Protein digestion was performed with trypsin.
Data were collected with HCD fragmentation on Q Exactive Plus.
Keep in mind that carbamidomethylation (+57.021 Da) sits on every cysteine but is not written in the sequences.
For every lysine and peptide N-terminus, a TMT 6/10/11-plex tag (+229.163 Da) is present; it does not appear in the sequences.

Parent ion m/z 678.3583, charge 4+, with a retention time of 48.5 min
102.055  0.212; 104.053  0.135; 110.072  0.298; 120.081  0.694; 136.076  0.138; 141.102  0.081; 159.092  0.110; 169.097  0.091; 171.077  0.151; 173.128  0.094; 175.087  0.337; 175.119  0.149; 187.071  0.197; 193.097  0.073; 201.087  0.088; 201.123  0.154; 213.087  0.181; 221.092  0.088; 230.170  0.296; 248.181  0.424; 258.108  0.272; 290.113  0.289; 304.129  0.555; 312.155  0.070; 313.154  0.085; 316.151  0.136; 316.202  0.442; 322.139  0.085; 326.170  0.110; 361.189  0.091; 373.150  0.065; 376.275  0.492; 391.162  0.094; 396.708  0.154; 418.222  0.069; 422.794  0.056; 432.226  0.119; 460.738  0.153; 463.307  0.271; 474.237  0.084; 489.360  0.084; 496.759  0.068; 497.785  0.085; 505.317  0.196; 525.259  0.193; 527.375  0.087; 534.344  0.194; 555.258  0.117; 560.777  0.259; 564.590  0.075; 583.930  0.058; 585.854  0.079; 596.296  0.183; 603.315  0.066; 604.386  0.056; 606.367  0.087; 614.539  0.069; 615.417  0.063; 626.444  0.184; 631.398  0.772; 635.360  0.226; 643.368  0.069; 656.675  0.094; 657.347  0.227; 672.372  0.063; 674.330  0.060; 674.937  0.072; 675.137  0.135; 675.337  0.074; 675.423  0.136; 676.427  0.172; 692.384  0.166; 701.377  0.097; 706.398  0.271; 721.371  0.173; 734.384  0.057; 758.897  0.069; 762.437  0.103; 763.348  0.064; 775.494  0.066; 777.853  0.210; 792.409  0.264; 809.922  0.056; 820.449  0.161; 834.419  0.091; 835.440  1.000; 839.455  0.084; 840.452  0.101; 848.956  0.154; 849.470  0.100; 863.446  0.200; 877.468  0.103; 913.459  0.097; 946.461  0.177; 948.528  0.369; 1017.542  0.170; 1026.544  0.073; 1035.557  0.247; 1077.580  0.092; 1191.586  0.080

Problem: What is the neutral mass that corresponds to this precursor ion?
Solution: Take the m/z, subtract 1.00728, multiply what remains by 4, and you get 2709.404 Da.

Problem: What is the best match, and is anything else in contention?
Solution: AAYEGAAGEAALETVSLDMPASK
Est. probability: 99%

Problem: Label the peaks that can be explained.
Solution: y4 (631.398) | y1 (376.275) | y4²⁺ (316.202) | tag ion (230.170) | internal EGA (258.108) | y2 (463.307) | b6 (792.409) | E immonium (102.055) | b7 (863.446) | y3 (534.344) | b5 (721.371) | Y immonium (136.076) | internal SLD (316.151) | M immonium (104.053) | y5 (762.437) | y6 (877.468) | y8 (1077.580) | b11 (1191.586)

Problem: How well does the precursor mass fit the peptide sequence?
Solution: Expected m/z 678.3557; deviation +3.8 ppm.

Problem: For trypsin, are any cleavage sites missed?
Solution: Missed sites: 0.

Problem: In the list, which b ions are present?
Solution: b5, b6, b7 and b11.

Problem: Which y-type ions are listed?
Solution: y1, y2, y3, y4, y5, y6 and y8.